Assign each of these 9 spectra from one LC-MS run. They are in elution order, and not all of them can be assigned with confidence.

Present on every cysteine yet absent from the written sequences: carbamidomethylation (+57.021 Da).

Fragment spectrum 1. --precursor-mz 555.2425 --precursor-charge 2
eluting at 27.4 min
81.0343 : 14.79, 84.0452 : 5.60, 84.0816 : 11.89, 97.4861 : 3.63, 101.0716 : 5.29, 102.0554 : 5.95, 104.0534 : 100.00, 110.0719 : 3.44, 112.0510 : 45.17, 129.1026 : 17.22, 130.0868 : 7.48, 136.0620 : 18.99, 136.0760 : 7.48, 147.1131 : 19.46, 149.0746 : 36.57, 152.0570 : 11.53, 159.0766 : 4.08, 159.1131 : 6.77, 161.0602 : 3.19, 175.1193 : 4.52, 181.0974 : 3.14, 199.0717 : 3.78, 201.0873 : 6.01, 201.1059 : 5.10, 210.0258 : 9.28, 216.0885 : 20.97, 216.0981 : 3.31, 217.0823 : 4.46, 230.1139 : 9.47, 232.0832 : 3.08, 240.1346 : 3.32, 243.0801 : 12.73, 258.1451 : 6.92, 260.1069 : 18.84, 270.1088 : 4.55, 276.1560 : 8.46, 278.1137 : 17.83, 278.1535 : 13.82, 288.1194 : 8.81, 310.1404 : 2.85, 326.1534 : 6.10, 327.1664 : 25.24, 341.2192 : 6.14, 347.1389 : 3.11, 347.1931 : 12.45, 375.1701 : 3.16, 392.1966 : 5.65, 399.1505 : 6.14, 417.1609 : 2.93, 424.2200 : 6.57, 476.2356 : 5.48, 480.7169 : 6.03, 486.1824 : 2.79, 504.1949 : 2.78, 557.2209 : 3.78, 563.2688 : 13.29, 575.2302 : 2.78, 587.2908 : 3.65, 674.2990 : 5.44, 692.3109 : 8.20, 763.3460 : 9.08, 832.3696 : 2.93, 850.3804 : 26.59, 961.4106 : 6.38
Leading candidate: no reliable match

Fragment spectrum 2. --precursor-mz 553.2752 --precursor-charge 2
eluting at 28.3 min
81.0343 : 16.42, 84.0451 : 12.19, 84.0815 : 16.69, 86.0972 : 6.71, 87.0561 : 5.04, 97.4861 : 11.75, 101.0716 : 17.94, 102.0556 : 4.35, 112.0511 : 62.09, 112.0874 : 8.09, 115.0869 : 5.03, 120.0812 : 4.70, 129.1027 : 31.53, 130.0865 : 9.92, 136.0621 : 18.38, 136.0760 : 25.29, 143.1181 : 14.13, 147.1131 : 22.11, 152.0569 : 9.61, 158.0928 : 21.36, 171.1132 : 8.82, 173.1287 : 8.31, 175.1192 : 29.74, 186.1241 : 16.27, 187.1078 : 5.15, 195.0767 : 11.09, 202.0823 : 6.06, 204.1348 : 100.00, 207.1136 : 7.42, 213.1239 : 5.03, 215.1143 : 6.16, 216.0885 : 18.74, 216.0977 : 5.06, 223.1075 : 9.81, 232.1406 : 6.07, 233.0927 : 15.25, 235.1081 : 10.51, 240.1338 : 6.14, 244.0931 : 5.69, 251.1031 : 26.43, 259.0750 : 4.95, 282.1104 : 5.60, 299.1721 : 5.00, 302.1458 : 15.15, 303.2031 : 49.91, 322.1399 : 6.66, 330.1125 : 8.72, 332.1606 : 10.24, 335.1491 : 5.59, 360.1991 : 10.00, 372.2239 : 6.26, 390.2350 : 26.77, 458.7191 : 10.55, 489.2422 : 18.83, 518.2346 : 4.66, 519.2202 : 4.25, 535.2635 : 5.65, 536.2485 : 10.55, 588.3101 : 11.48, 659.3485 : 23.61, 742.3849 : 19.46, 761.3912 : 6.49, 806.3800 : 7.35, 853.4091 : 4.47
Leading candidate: VAQM(ox)AVEQGR via the M+1 peak, 0.85
Peaks accounted for: 175.12 y1, 232.14 y2, 360.20 y3, 489.24 y4, 588.31 y5, 659.35 y6, 806.38 y7, 171.11 b2, 299.17 b3, 158.09 y1-NH3, 215.11 y2-NH3, 742.38 y7-CH4SO, 458.72 y8-H2O²⁺, 143.12 a2, 84.05 imm. E-H2O, 101.07 imm. Q, 102.06 imm. E, 112.09 imm. R-NH3

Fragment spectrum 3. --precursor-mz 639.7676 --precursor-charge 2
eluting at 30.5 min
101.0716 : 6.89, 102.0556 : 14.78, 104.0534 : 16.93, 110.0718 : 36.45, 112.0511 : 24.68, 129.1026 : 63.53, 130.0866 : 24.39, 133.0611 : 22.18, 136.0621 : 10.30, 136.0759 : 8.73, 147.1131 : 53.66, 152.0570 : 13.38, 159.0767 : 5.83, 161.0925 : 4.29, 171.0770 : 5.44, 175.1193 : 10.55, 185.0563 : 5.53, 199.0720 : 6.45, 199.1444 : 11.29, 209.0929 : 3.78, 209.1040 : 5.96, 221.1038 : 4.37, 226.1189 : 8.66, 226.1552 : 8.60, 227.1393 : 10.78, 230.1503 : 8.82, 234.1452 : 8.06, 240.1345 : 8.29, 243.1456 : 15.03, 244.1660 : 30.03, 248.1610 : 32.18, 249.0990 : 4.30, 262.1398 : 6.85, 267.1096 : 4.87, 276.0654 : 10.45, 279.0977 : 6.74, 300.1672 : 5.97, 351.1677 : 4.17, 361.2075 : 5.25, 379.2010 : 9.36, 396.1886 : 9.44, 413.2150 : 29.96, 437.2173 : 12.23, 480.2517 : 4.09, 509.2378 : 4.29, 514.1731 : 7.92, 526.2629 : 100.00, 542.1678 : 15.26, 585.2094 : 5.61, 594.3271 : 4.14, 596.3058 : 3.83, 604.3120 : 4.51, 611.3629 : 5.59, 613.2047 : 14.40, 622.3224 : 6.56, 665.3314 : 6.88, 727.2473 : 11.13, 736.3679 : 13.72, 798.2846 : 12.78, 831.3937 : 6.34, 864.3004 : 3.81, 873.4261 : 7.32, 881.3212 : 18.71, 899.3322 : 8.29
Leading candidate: DCEHANATMTK via the M+1 peak, 0.99
Peaks accounted for: 147.11 y1, 248.16 y2, 379.20 y3, 480.25 y4, 665.33 y6, 736.37 y7, 873.43 y8, 437.22 y8²⁺, 276.07 b2, 542.17 b4, 613.20 b5, 727.25 b6, 798.28 b7, 899.33 b8, 129.10 y1-H2O, 130.09 y1-NH3, 230.15 y2-H2O, 881.32 b8-H2O, 514.17 a4, 585.21 a5, 102.06 imm. E, 104.05 imm. M, 110.07 imm. H

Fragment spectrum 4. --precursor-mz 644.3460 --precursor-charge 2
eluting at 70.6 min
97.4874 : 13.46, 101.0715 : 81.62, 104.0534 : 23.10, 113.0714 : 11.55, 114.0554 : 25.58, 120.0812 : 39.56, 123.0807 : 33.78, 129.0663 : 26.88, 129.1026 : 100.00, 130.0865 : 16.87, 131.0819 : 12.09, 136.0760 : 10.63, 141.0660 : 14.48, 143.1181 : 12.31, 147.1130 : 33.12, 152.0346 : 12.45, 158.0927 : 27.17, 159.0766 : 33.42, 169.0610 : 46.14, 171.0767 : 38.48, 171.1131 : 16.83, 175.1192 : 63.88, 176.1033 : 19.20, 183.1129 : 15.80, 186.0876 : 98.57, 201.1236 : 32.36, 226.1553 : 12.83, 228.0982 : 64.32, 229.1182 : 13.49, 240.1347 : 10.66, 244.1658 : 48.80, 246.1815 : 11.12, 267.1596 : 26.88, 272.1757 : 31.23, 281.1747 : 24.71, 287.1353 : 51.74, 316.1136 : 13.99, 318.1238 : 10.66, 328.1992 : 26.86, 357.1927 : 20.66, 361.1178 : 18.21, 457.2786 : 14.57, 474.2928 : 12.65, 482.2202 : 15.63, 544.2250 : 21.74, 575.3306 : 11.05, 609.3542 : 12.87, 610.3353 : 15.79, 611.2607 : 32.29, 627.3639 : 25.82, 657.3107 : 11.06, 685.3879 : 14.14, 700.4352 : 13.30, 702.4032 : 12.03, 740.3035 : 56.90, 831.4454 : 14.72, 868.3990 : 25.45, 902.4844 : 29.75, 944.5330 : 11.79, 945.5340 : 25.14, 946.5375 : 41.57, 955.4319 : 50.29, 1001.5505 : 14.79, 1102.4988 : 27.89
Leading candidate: none found

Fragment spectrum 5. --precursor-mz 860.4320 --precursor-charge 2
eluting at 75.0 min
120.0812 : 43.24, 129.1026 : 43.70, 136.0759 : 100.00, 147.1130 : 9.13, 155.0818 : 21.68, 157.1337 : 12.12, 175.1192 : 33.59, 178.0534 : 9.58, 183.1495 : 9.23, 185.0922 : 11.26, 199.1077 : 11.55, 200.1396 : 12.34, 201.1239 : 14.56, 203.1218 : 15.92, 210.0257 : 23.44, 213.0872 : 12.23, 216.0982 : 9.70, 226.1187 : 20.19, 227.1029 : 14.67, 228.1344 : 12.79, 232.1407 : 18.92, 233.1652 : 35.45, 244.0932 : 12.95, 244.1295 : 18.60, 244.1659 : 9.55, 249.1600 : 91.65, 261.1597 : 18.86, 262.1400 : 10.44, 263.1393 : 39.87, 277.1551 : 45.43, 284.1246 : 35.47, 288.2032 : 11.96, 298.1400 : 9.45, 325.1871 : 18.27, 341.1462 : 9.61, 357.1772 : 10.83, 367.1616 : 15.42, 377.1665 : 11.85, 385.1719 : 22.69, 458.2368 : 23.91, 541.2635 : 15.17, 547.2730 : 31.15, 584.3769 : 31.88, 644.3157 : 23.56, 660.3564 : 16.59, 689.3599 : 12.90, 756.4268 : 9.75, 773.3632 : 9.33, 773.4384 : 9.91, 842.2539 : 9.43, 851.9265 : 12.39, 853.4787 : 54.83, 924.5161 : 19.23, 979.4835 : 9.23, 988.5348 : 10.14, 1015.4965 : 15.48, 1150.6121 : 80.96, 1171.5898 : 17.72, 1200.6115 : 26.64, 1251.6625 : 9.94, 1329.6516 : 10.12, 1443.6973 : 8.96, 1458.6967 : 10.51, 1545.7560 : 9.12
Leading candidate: FLESAGVNKEWPEGR via the M+1 peak, 0.99
Peaks accounted for: 175.12 y1, 232.14 y2, 458.24 y4, 644.32 y5, 773.36 y6, 1015.50 y8, 1171.59 y10, 1329.65 y12, 1458.70 y13, 261.16 b2, 233.17 a2, 120.08 imm. F

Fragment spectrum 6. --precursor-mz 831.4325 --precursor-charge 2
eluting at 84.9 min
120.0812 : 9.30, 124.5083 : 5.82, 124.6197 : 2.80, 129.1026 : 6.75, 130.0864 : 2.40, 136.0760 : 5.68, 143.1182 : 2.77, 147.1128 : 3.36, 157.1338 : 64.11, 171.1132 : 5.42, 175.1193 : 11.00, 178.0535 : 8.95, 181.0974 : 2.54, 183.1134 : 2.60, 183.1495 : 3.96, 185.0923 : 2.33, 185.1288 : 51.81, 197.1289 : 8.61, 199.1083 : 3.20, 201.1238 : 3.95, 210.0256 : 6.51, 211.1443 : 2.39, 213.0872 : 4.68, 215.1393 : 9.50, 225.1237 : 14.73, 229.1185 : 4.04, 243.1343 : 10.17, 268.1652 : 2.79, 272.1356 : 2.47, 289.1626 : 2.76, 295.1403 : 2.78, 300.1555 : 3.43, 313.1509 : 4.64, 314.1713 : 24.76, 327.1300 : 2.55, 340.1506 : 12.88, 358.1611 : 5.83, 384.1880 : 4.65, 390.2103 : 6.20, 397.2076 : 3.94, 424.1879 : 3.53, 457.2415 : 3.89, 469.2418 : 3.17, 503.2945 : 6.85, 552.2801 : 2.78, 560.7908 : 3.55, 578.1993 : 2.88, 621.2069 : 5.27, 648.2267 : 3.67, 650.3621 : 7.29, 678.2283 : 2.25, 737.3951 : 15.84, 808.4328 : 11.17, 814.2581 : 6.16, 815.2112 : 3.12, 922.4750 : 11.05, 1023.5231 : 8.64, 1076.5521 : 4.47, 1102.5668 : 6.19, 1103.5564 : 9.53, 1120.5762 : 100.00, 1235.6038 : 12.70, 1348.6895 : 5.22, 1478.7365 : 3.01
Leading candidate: AIELDPTNASFLTNR, 0.99
Error: +5.1 ppm
Peaks accounted for: 175.12 y1, 289.16 y2, 390.21 y3, 503.29 y4, 650.36 y5, 737.40 y6, 808.43 y7, 922.48 y8, 1023.52 y9, 1120.58 y10, 560.79 y10²⁺, 1235.60 y11, 1348.69 y12, 185.13 b2, 314.17 b3, 272.14 y2-NH3, 1102.57 y10-H2O, 1103.56 y10-NH3, 552.28 y10-NH3²⁺, 157.13 a2, 171.11 int(PT-CO), 181.10 int(PT-H2O), 185.09 int(DP-CO), 197.13 int(LT-H2O), 199.11 int(PT), 201.12 int(LD-CO), 213.09 int(DP), 215.14 int(LT), 225.12 int(IE-H2O), 229.12 int(LD), 243.13 int(IE), 295.14 int(PTN-H2O), 313.15 int(PTN), 340.15 int(ELD-H2O), 358.16 int(ELD), 384.19 int(PTNA), 120.08 imm. F

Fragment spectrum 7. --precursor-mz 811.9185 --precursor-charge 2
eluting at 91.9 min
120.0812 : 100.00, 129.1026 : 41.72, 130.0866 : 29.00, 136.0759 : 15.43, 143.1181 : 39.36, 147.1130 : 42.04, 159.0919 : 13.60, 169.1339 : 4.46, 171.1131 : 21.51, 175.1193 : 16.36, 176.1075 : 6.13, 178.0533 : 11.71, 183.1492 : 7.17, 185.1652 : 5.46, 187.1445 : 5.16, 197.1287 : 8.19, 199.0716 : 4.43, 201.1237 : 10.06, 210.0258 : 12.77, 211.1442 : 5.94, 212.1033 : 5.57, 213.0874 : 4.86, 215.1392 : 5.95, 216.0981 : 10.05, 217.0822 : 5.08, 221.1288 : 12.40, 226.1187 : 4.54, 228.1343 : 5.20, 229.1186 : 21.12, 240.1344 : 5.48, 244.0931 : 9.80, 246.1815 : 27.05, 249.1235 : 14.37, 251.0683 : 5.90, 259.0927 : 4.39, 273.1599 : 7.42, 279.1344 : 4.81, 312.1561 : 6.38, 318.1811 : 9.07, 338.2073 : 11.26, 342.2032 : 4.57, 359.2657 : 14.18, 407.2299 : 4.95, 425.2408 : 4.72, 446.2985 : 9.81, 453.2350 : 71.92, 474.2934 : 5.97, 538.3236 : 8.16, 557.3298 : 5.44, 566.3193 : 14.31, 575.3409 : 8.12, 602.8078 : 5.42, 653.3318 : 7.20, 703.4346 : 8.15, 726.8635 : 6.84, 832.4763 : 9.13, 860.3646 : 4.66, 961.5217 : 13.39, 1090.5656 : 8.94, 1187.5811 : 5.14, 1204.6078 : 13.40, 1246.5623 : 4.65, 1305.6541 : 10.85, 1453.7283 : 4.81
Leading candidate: not identified

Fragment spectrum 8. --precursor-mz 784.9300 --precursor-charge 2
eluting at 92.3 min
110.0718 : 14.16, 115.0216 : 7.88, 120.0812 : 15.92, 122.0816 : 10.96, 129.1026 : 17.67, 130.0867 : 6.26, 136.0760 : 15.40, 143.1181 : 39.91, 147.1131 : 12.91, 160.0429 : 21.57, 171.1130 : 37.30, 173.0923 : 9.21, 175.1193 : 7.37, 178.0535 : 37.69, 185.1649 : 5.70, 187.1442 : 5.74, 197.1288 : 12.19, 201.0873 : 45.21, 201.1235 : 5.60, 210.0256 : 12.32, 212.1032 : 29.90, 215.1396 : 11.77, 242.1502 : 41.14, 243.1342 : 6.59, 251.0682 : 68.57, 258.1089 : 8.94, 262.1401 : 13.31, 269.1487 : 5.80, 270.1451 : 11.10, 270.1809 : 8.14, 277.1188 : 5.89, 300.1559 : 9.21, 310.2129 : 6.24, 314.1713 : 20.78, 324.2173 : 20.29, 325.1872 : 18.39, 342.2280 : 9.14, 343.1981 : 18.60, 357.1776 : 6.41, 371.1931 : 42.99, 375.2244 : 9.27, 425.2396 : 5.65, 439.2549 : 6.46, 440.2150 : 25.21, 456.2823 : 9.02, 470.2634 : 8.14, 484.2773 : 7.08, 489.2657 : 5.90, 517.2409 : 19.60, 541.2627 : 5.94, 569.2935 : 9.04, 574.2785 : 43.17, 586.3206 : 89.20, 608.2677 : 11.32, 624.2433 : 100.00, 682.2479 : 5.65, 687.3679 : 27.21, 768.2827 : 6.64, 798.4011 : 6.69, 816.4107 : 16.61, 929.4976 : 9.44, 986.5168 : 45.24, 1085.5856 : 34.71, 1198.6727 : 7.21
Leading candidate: unidentified

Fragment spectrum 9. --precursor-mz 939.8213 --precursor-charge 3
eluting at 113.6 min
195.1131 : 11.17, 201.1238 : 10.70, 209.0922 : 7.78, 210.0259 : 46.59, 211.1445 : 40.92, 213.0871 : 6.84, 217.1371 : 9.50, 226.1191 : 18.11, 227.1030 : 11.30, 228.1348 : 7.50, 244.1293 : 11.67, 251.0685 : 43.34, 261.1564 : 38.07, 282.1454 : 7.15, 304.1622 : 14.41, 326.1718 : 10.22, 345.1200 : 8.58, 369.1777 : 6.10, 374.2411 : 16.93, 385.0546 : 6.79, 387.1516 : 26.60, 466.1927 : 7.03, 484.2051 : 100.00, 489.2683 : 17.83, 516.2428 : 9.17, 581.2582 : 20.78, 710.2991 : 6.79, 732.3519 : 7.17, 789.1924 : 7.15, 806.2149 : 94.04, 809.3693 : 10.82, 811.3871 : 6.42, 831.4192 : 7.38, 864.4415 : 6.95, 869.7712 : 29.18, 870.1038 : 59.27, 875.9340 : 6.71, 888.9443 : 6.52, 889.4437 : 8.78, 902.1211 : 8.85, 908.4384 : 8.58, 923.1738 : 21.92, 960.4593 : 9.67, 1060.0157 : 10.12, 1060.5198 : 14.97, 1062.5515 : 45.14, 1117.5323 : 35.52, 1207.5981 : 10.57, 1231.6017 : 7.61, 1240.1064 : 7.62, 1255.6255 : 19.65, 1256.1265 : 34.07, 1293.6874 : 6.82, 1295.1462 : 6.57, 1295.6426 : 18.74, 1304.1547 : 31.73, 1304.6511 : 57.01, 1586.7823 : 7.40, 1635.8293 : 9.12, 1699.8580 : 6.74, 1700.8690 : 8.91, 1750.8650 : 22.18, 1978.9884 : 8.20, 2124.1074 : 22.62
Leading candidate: LPPPSSDPEVVLN(deam)LNRDEVQQDINK, 0.30 or LPPPSSDPEVVLNLN(deam)RDEVQQDINK, 0.20 or LPPPSSDPEVVLNLNRDEVQQ(deam)DINK, 0.20 or LPPPSSDPEVVLNLNRDEVQ(deam)QDINK, 0.15
Same sequence; the site is what is uncertain.
Peaks accounted for under the best match: 261.16 y2, 374.24 y3, 489.27 y4, 1586.78 y13, 1699.86 y14, 2124.11 y18, 1062.55 y18²⁺, 1255.63 y22²⁺, 1304.15 y23²⁺, 869.77 y23³⁺, 902.12 y24³⁺, 211.14 b2, 244.13 y2-NH3, 1295.15 y23-H2O²⁺, 1295.64 y23-NH3²⁺, 282.15 int(PPS), 326.17 int(PEV), 369.18 int(PPSS), 387.15 int(PSSD), 484.21 int(PPSSD), 581.26 int(PPPSSD), 870.10 y23³⁺+i, 1256.13 y22²⁺+i, 1304.65 y23²⁺+i, 1700.87 y14+i

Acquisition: Proteins were subjected to digestion with trypsin. How were the spectra acquired? On Q Exactive, using HCD.